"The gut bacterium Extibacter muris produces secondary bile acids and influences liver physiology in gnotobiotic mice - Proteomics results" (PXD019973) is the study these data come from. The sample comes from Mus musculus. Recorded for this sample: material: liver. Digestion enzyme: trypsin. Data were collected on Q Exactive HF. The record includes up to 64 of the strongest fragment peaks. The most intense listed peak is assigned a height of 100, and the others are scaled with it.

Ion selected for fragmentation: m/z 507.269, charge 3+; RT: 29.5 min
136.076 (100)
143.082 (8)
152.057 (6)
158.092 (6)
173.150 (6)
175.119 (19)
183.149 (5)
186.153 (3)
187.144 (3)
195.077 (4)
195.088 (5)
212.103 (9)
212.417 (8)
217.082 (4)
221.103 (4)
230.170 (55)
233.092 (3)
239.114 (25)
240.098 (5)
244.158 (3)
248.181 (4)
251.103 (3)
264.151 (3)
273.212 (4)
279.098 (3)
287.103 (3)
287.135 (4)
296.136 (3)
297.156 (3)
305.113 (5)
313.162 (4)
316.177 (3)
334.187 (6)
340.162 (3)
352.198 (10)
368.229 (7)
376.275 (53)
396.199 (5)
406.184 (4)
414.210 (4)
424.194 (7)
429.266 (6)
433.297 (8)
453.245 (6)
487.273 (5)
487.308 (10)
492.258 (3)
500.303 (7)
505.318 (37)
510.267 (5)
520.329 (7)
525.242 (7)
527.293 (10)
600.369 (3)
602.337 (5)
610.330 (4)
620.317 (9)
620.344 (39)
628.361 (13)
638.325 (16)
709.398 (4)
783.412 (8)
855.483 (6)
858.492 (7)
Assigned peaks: y1 +K[+229.1629] (376.275), y2 +E (505.318), y3 +D (620.344), y4 +Y (783.412), b3 +ITH (352.198), b4 +T (453.245), b5 +G (510.267), b6 +Q (638.325), y2-H2O (487.308), y2-H2O 2+ (244.158), y3-H2O (602.337), b3-H2O (334.187), b5-H2O (492.258), b6-H2O (620.317), a2 (187.144), a6 (610.330), internal TH-H2O (221.103), internal TH (239.114), internal YD-CO (251.103), internal YD (279.098), internal TGQ (287.135), internal HTG (296.136), internal THT (340.162), internal HTGQ (424.194), Y immonium (136.076), cleaved tag (230.170)
Shortlist:
  ITHTGQVYDEK[+229.1629] - 99%
Modified residues: a TMT 6/10/11-plex tag on K11; Molecular formula: C64[13C]4H107N16[15N]O22; Calculated mass: 1518.7881 Da; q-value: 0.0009; Taxon: Mus musculus; Neutral mass: 1518.785 Da; Order not fixed by the main ion series: I1-H3